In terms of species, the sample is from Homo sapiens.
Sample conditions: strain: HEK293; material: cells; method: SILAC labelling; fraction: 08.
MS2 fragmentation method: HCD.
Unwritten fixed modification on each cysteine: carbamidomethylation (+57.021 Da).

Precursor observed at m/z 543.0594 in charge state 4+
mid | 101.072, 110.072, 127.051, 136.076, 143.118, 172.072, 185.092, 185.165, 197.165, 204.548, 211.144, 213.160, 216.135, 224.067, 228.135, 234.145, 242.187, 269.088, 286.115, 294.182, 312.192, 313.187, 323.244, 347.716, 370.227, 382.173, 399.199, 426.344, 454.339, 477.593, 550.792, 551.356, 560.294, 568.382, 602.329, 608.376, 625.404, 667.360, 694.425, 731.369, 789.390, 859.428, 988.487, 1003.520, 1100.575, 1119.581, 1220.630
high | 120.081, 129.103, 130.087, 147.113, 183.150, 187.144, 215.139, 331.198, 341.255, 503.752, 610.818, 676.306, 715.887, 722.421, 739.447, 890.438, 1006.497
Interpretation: KLVINGNPITIFQERDPSK (confident, 99%)
Modifications: none; Mass error: +6.0 ppm; Bond coverage: 16 of 18; Taxon: Homo sapiens; Observed mass: 2168.208 Da; Order not fixed by the main ion series: K1-L2, R15-D16
Ions assigned: imm. Q 101.072, imm. F 120.081, y1-H2O 129.103, y1-NH3 130.087, y1 147.113, NG internal 172.072, PI-CO internal 183.150, PS internal 185.092, LV-CO internal 185.165, IT-CO internal 187.144, PI internal 211.144, LV internal 213.160, IT internal 215.139, y2-H2O 216.135, IN internal 228.135, y2 234.145, b2 242.187, NGN internal 286.115, PIT-H2O internal 294.182, PIT internal 312.192, y3-H2O 313.187, b3-H2O 323.244, y3 331.198, b3 341.255, b7^2+ 370.227, INGN internal 399.199, a4 426.344, b4 454.339, y12^3+ 477.593, y8^2+ 503.752, b5-NH3 551.356, y9^2+ 560.294, b5 568.382, y5 602.329, b6-NH3 608.376, y10^2+ 610.818, b6 625.404, y11^2+ 667.360, y12^2+ 715.887, b7-NH3 722.421, y6 731.369, b7 739.447, y7 859.428, y8-H2O 988.487, y8 1006.497, y9 1119.581, y10 1220.630